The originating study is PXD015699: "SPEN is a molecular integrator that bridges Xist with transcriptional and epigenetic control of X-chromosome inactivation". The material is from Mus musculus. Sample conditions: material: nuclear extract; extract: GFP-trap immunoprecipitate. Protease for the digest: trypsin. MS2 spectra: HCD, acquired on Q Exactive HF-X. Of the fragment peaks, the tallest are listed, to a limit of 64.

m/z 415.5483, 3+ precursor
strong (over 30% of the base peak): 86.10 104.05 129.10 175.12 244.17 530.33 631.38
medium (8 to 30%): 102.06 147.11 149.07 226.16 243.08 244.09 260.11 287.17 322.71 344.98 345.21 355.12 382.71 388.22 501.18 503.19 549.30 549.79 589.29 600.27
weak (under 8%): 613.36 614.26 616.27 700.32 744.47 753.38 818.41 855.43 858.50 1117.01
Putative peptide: M[+15.9949]QE[-18.0106]NITGKTPK [0.85]
Modified residues: oxidation on M1 and dehydration on E3
Matched intensity: 68%
Backbone bonds with an ion: 8 of 10
Protein: Ribosomal L1 domain-containing protein 1 (Rsl1d1, Q8BVY0)
Protein positions: 368-378
Taxon: Mus musculus
Neutral mass: 1243.623 Da
Order taken from the database: Q2-E3, G7-K8
What each peak is:
104.05 → immonium M
86.10 → immonium L/I
244.17 → y2
631.38 → y6
129.10 → y1-18
530.33 → y5
501.18 → b4
147.11 → y1
345.21 → y3
226.16 → y2-18
388.22 → TGKT internal
549.30 → y10(2+)
287.17 → TGK internal
614.26 → b5
858.50 → y8
613.36 → y6-18